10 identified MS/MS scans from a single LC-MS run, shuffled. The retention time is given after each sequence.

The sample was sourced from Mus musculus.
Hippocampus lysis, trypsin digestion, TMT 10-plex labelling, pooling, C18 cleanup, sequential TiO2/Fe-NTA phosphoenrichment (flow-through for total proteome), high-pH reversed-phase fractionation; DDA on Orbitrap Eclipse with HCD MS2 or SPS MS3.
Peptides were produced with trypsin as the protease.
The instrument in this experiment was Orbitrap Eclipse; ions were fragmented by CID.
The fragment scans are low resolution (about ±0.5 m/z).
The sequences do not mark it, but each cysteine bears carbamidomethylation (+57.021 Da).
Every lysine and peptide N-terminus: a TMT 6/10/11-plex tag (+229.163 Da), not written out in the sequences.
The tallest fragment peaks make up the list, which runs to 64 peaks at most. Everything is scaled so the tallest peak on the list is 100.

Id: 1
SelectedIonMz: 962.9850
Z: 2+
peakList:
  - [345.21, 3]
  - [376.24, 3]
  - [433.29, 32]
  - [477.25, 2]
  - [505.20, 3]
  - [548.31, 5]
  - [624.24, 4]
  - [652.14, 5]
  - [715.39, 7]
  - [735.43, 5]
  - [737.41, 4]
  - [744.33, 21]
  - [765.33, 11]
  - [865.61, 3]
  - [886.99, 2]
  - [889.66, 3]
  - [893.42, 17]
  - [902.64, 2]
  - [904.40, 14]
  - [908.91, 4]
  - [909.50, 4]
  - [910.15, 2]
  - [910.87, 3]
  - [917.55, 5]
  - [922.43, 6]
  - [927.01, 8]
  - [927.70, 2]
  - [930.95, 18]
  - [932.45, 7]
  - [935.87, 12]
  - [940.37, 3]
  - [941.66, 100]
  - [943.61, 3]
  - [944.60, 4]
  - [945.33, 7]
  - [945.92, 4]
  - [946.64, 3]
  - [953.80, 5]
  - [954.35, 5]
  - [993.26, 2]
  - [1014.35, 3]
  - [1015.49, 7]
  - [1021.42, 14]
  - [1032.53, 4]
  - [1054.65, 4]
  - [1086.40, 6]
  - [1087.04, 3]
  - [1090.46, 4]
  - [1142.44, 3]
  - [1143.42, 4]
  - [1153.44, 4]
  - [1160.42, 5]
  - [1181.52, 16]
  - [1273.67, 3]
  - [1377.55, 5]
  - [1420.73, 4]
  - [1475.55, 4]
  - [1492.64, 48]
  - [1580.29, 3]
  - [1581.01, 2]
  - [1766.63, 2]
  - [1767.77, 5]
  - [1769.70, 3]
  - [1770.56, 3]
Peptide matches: {"DCFLQQCPVDGK": 0.99}
Interpreted peaks:
376.24  y1
433.29  y2
548.31  y3
744.33  y5
904.40  y6
1032.53  y7
1273.67  y9
1420.73  y10
345.21  b1
505.20  b2
652.14  b3
765.33  b4
893.42  b5
1021.42  b6
1181.52  b7
1377.55  b9
1492.64  b10
1015.49  y7-NH3
1142.44  y8-H2O
1475.55  b10-NH3
477.25  a2
624.24  a3
737.41  a4
1153.44  a7
Retention time: 81.0 min

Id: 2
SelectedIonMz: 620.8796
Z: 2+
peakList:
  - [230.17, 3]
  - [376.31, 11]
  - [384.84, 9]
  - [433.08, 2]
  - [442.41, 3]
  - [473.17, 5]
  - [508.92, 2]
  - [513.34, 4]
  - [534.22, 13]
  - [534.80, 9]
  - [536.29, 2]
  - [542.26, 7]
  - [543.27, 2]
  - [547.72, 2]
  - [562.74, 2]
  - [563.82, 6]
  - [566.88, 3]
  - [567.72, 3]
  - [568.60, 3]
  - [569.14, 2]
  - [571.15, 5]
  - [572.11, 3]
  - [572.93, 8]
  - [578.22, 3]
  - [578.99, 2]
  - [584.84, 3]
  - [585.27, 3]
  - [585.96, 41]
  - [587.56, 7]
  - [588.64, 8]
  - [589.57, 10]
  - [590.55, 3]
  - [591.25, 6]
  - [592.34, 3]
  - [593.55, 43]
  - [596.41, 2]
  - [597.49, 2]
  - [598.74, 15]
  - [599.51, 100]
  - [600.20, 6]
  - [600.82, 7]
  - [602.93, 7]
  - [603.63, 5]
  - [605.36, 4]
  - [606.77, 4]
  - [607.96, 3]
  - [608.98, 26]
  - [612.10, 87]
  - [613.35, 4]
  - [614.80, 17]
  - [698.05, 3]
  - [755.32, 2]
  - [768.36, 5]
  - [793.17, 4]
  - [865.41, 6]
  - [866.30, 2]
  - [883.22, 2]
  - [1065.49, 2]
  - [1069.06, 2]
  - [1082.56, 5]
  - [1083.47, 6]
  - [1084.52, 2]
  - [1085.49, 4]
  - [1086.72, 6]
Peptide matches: {"AGDRVHK": 0.90}
Interpreted peaks:
376.31  y1
513.34  y2
768.36  y4
384.84  y4++
442.41  y5++
473.17  b3
612.10  prec-H2O++
Retention time: 22.9 min

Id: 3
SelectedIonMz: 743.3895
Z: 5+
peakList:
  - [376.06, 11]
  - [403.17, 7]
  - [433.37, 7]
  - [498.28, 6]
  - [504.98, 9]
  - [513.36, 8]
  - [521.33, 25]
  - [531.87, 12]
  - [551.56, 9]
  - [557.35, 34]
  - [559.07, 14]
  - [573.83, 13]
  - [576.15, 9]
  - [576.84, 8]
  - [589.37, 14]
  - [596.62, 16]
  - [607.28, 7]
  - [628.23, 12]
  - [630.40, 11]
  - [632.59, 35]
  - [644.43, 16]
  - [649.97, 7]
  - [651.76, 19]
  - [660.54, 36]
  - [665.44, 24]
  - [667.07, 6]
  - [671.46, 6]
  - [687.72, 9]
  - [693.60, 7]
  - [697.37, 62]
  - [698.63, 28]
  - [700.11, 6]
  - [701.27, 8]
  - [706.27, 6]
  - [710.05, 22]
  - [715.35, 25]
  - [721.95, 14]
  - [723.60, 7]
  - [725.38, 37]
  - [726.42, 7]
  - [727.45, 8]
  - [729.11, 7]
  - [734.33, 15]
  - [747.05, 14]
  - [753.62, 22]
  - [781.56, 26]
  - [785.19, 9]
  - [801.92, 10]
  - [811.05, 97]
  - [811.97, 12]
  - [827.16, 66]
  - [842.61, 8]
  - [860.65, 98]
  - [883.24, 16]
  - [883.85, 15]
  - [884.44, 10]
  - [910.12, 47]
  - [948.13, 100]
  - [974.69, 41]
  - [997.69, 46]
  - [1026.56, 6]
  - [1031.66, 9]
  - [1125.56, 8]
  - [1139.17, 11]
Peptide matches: {"SLRTEYGDLEVCIEVVDSVQEAIDHIHK": 0.99}
Interpreted peaks:
376.06  y1
513.36  y2
531.87  y7++
596.62  y8++
660.54  y9++
710.05  y10++
753.62  y11++
811.05  y12++
860.65  y13++
910.12  y14++
607.28  y14+++
974.69  y15++
697.37  b10++
747.05  b11++
827.16  b12++
948.13  b14++
997.69  b15++
1139.17  b18-H2O++
Retention time: 156.1 min

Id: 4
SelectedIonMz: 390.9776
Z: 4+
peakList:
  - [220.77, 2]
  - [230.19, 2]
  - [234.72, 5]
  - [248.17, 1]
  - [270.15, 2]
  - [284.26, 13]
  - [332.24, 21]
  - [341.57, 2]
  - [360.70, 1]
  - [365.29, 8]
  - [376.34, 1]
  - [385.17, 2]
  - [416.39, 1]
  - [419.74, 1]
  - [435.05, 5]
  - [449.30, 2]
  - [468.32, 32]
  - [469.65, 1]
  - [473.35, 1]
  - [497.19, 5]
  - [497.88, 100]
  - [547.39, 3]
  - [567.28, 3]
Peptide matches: {"THVPYRDSK": 0.95}
Interpreted peaks:
497.88  y6++
332.24  y6+++
547.39  y7++
365.29  y7+++
468.32  b2
234.72  b2++
567.28  b3
284.26  b3++
Retention time: 28.4 min

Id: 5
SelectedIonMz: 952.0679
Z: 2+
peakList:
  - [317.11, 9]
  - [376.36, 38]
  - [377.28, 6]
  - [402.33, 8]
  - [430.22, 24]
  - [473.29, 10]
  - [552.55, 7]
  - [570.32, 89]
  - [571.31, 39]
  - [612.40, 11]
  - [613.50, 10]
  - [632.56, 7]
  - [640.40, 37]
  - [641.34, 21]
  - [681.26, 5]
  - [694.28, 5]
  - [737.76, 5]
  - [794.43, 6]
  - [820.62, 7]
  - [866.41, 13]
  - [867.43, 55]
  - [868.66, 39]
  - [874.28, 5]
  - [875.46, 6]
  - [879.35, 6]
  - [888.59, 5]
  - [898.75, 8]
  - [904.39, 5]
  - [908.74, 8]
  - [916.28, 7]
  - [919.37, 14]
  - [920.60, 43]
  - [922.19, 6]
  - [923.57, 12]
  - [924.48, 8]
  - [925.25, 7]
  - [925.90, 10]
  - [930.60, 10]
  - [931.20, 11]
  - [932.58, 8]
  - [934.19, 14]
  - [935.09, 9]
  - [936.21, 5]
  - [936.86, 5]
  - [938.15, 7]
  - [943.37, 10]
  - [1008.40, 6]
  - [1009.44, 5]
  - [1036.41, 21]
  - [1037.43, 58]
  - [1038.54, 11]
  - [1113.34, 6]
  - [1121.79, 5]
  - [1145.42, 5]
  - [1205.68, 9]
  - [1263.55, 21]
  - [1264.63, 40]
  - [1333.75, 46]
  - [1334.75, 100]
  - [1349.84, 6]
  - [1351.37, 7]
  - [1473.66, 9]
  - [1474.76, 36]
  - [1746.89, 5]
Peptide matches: {"SLPLPEGLPAEPPK": 0.99}
Interpreted peaks:
376.36  y1
473.29  y2
570.32  y3
867.43  y6
1037.43  y8
1263.55  y10
632.56  y10++
1473.66  y12
317.11  b1
430.22  b2
640.40  b4
866.41  b6
923.57  b7
1036.41  b8
1333.75  b11
681.26  y4-H2O
402.33  a2
612.40  a4
377.28  y1 isotope
571.31  y3 isotope
924.48  b7 isotope
1038.54  y8 isotope
Retention time: 112.0 min

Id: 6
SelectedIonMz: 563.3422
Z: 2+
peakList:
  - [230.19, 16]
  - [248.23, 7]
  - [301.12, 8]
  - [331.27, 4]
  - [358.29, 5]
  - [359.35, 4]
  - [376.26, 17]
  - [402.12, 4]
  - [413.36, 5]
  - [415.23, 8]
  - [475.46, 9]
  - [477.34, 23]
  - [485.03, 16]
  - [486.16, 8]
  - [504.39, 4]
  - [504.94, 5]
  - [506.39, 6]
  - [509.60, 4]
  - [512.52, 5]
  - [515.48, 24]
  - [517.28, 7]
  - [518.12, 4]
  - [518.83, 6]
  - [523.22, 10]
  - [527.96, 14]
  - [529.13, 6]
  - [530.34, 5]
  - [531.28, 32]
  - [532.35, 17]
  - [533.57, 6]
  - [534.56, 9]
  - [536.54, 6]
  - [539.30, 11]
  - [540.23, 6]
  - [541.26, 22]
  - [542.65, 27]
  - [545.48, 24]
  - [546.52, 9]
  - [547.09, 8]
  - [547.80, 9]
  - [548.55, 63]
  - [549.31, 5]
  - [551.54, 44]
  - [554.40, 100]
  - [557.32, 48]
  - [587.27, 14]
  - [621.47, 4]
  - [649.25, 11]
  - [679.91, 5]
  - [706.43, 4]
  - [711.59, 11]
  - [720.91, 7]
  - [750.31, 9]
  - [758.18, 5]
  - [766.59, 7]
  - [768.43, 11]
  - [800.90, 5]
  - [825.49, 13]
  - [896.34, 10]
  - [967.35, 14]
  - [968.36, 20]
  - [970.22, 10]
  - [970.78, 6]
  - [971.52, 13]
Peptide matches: {"AGGPHTK": 0.95}
Interpreted peaks:
376.26  y1
477.34  y2
768.43  y5
825.49  y6
413.36  y6++
301.12  b1
415.23  b3
649.25  b5
750.31  b6
554.40  prec-H2O++
Retention time: 22.2 min

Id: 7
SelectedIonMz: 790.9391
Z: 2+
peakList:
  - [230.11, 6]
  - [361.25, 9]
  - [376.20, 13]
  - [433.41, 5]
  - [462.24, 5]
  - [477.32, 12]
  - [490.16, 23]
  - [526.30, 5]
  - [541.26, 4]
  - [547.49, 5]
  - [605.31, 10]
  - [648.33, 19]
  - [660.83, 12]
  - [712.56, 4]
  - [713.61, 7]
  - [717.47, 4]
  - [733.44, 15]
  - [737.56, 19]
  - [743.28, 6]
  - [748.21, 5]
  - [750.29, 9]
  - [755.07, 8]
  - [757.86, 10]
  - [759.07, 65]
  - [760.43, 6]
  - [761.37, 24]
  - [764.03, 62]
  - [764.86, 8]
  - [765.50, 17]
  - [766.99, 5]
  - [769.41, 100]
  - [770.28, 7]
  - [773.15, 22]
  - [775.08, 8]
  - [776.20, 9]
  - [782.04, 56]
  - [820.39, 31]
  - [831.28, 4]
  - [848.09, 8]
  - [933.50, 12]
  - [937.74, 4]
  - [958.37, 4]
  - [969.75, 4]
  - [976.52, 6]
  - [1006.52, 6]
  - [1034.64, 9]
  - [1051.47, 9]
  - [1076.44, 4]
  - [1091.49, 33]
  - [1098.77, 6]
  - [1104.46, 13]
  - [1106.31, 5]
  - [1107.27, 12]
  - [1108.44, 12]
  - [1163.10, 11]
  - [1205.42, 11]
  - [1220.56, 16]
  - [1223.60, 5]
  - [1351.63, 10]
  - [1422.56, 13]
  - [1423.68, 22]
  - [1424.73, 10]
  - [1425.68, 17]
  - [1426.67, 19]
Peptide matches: {"MEGTISQQTK": 0.99}
Interpreted peaks:
376.20  y1
477.32  y2
605.31  y3
733.44  y4
820.39  y5
933.50  y6
1034.64  y7
1091.49  y8
1220.56  y9
361.25  b1
490.16  b2
648.33  b4
761.37  b5
976.52  b7
1104.46  b8
1205.42  b9
743.28  b5-H2O
958.37  b7-H2O
462.24  a2
1076.44  a8
782.04  prec-H2O++
Retention time: 50.0 min

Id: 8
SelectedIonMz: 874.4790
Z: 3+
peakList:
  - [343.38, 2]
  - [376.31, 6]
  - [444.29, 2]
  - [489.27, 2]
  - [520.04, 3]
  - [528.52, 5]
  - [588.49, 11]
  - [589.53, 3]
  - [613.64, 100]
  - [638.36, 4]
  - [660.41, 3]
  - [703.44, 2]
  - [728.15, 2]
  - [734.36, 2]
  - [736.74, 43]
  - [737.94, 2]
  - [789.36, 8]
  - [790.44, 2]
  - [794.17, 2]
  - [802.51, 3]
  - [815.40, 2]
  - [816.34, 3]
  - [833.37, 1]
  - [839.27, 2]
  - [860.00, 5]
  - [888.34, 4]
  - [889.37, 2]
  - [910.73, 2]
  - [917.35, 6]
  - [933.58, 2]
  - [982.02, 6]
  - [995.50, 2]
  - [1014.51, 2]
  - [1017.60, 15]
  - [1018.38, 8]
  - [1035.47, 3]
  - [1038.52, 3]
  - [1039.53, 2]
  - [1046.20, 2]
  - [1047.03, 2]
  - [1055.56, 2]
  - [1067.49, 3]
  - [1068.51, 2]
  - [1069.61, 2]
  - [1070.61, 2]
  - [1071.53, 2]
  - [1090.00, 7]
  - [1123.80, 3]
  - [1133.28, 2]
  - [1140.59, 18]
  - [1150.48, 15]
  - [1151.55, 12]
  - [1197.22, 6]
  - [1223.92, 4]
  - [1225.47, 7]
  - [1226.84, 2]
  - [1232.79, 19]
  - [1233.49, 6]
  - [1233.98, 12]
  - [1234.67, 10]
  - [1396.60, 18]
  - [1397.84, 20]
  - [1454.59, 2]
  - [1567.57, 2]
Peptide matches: {"LTSEEVFDMDGIPRVDVLK": 0.99}
Interpreted peaks:
376.31  y1
489.27  y2
588.49  y3
703.44  y4
802.51  y5
528.52  y7++
613.64  y9++
736.74  y11++
794.17  y12++
1140.59  y18++
444.29  b2
660.41  b4
789.36  b5
888.34  b6
1035.47  b7
1150.48  b8
1396.60  b10
1017.60  b16++
1123.80  b18++
1038.52  y7-NH3
589.53  y3 isotope
790.44  b5 isotope
889.37  b6 isotope
1039.53  y7-NH3 isotope
1151.55  b8 isotope
Retention time: 136.1 min

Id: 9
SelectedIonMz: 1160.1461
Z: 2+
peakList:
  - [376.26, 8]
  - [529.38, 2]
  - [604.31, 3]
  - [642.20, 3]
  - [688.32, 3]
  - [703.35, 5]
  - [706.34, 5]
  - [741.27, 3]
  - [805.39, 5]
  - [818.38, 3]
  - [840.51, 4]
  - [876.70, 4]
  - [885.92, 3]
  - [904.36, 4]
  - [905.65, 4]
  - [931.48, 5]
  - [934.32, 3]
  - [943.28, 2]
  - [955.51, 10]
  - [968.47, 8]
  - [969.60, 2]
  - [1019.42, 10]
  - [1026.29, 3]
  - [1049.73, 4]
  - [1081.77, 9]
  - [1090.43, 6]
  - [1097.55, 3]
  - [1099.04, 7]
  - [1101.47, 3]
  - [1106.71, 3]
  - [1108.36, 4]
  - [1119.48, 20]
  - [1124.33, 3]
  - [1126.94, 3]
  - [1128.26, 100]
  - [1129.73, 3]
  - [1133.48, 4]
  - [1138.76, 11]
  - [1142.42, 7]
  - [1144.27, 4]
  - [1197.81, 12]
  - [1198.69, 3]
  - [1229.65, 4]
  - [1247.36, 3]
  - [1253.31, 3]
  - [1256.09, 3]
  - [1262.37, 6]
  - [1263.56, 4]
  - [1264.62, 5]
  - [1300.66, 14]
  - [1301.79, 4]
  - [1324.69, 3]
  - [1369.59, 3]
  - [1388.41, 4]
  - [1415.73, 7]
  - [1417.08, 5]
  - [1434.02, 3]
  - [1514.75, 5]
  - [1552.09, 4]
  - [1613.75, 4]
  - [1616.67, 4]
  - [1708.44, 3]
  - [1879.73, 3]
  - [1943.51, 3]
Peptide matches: {"M[Oxidation]SEIVVDAAGGIIDVIDK": 0.99}
Interpreted peaks:
376.26  y1
604.31  y3
703.35  y4
818.38  y5
931.48  y6
1101.47  y8
1229.65  y10
1300.66  y11
1415.73  y12
1514.75  y13
1613.75  y14
706.34  b4
805.39  b5
904.36  b6
1019.42  b7
1090.43  b8
1616.67  b14
688.32  b4-H2O
1133.48  a9
1301.79  y11 isotope
Retention time: 153.3 min

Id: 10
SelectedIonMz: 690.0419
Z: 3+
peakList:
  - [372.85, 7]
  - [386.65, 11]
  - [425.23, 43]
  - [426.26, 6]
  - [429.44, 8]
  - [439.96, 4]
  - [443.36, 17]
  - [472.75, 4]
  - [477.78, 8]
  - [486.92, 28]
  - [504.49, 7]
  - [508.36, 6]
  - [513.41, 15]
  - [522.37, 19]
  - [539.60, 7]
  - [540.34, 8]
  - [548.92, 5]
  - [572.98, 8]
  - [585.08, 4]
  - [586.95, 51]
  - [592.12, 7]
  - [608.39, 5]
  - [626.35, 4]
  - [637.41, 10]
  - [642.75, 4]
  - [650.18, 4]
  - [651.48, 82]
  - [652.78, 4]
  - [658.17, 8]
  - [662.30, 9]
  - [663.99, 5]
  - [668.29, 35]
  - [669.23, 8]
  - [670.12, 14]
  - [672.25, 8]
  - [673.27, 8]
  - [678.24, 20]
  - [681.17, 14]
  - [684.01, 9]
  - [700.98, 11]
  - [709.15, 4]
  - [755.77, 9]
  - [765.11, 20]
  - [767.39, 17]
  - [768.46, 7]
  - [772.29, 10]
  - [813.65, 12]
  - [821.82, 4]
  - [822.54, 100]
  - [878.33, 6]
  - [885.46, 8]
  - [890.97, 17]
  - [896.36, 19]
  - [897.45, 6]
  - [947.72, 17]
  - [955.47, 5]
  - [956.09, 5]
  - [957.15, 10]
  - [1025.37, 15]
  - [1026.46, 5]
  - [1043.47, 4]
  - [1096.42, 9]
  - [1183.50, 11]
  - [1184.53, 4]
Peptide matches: {"RAPAFLSAEEVQDHLR": 0.99}
Interpreted peaks:
425.23  y3
668.29  y5
767.39  y6
896.36  y7
1025.37  y8
1096.42  y9
548.92  y9++
1183.50  y10
772.29  b5
386.65  b5++
885.46  b6
443.36  b6++
486.92  b7++
1043.47  b8
522.37  b8++
586.95  b9++
651.48  b10++
700.98  b11++
765.11  b12++
822.54  b13++
890.97  b14++
947.72  b15++
878.33  y7-H2O
608.39  b4-NH3
955.47  b7-NH3
513.41  y8++ or b8-H2O++
540.34  y4 or y9-NH3++
684.01  prec-H2O+++
426.26  y3 isotope
669.23  y5 isotope
768.46  y6 isotope
897.45  y7 isotope
1026.46  y8 isotope
1184.53  y10 isotope
Retention time: 74.3 min